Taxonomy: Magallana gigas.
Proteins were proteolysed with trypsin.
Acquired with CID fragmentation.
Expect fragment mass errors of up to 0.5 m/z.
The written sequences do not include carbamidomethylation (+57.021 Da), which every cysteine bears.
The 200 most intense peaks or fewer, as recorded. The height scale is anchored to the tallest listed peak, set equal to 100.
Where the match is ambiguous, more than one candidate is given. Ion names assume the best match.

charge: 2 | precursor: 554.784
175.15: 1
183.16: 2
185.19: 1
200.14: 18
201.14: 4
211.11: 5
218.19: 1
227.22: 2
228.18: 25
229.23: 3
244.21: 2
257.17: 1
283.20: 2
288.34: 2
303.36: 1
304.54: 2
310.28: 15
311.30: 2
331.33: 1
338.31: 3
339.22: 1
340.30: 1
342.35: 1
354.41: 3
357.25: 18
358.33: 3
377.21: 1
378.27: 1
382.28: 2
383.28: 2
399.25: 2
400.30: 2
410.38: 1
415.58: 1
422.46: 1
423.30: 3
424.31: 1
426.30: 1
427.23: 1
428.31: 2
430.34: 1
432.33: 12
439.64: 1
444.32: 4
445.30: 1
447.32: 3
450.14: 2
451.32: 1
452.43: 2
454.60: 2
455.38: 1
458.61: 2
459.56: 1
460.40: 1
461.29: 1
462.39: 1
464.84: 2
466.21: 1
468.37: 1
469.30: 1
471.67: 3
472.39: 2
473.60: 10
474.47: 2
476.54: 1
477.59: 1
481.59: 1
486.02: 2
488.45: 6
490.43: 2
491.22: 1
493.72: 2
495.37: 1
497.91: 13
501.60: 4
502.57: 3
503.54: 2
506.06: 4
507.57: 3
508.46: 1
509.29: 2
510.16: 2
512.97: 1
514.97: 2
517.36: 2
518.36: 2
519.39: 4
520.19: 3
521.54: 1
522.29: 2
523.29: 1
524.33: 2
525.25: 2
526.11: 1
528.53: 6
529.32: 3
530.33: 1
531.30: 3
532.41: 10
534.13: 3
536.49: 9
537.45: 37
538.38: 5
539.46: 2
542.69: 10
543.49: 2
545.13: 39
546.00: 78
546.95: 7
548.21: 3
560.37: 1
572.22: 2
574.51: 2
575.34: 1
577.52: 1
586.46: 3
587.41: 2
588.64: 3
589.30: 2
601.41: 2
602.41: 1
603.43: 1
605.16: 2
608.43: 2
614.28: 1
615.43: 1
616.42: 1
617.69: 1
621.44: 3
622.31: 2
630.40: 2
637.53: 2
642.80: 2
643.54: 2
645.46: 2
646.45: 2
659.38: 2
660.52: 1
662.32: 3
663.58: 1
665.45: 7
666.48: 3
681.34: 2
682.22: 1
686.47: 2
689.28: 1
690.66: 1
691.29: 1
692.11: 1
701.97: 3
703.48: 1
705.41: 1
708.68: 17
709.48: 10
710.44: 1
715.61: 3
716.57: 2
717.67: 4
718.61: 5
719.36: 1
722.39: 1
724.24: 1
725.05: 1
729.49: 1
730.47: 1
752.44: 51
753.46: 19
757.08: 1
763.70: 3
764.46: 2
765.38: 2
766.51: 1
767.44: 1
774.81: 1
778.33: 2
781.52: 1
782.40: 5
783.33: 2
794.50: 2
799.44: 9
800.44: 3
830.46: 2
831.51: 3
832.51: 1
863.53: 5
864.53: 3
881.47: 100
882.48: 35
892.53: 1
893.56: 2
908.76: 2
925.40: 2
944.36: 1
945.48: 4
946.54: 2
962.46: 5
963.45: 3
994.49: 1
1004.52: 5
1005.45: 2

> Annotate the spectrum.
310.28  y2
423.30  y3
537.45  y4
665.45  y5
752.44  y6
881.47  y7
497.91  y8++
228.18  b2
357.25  b3
444.32  b4
572.22  b5
686.47  b6
799.44  b7
962.46  b8
863.53  y7-H2O
432.33  y7-H2O++
211.11  b2-NH3
782.40  b7-NH3
945.48  b8-NH3
200.14  a2
546.00  prec-H2O++
358.33  b3 isotope
445.30  b4 isotope
538.38  y4 isotope
666.48  y5 isotope
753.46  y6 isotope
783.33  b7-NH3 isotope
800.44  b7 isotope
882.48  y7 isotope
946.54  b8-NH3 isotope
963.45  b8 isotope

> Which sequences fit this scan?
NLESQNLYK, 0.99

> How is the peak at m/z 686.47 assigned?
Peak at m/z 686.47, assigned b6: the first 6 residues (NLESQN), charge 1+.

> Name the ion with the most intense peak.
The peak at m/z 881.47 is y7: the last 7 residues (ESQNLYK), charge 1+.

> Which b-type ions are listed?
b2, b3, b4, b5, b6, b7 and b8.